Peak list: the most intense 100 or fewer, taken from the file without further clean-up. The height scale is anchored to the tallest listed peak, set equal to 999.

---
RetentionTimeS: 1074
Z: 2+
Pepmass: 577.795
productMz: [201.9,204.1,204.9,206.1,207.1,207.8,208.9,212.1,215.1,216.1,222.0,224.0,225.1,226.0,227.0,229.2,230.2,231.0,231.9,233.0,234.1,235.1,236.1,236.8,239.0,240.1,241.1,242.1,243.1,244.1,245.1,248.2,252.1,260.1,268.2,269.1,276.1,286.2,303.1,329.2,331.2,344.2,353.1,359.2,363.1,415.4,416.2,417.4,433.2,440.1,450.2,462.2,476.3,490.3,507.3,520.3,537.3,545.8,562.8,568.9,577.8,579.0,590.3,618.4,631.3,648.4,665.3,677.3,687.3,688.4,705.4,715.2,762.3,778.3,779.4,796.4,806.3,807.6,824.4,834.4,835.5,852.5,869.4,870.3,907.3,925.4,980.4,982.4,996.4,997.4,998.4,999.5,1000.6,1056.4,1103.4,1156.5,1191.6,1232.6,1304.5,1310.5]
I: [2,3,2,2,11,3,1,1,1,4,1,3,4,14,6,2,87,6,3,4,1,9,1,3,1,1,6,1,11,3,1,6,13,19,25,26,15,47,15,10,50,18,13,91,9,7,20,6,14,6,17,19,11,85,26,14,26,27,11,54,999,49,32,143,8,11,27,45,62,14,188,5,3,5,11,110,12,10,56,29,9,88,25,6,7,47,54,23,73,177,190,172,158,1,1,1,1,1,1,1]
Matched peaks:
- y_2 +QR, 303.1
- y_3 +F, 450.2
- y_4 +S, 537.3
- y_4^2, 269.1
- y_5 +Q, 665.3
- y_6 +M, 796.4
- b_1 +[TMT6plex]-E, 359.2
- b_2 +M, 490.3
- b_3 +Q, 618.4
- b_4 +S, 705.4
- b_5 +F, 852.5
- b_6 +Q, 980.4
- y_2-NH3, 286.2
- y_3-NH3, 433.2
- y_4-NH3, 520.3
- y_5-NH3, 648.4
- y_6-H2O, 778.3
- y_6-NH3, 779.4
- b_4-H2O, 687.3
- b_5-H2O, 834.4
- a_1, 331.2
- a_2, 462.2
- a_3, 590.3
- a_4, 677.3
- a_5, 824.4
- parent-H2O^2, 568.9
Putative peptide: [TMT6plex]-EMQSFQR
Probability: 99%
Calculated mass: 1153.5753 Da
Cleavages seen: 6 of 6
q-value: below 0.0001
Taxon: Mus musculus
Neutral mass: 1153.575 Da
Residues whose order the peaks leave open: none

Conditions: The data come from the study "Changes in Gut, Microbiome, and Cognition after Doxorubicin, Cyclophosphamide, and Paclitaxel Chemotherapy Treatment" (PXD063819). Biological source: Mus musculus. Proteins were cut into peptides with trypsin. The instrument in this experiment was Orbitrap Eclipse. The fragment scans are low resolution (about ±0.5 m/z).